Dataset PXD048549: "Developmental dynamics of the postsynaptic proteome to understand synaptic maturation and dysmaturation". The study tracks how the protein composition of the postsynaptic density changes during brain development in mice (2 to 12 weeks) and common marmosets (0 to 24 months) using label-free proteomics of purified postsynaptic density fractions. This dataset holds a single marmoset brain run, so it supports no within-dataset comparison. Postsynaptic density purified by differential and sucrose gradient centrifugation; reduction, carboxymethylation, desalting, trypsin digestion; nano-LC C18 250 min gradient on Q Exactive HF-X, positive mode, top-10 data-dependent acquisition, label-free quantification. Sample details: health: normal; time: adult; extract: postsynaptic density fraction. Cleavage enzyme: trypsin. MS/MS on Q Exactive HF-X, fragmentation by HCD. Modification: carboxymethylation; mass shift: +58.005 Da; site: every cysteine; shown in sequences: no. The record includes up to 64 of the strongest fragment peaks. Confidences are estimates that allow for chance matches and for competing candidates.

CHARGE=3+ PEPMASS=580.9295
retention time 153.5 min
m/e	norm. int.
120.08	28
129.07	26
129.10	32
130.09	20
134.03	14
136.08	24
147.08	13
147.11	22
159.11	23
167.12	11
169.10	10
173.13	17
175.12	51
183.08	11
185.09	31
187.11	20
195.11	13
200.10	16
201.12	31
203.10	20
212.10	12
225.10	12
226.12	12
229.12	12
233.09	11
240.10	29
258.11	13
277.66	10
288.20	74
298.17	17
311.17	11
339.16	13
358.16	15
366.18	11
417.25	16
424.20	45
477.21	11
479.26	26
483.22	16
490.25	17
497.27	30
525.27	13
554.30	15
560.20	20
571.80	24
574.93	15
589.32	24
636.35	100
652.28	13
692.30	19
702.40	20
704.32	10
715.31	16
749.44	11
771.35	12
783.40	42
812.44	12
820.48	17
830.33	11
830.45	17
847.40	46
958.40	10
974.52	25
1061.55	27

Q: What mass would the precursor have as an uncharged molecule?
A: First m/z − 1.00728, then × 3: 1739.767 Da.

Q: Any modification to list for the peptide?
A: Modifications to report: none.

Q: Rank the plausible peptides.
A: EQQHFLQDCHELR (confidence 99%)

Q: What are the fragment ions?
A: {"288.20": "y2", "175.12": "y1", "240.10": "b2-H2O", "120.08": "immonium F", "715.31": "y5", "417.25": "y3", "574.93": "parent-H2O^3+", "554.30": "y4", "358.16": "y5^2+", "652.28": "b5-H2O", "258.11": "b2", "277.66": "y4^2+", "958.40": "y7"}
Looks chimeric with: VSGSQIVDIDK/2 at m/z 580.81, with y1 147.11, b2 187.11, y4 490.25, y5 589.32, y6 702.40, y7 830.45, y9 974.52, y10 1061.55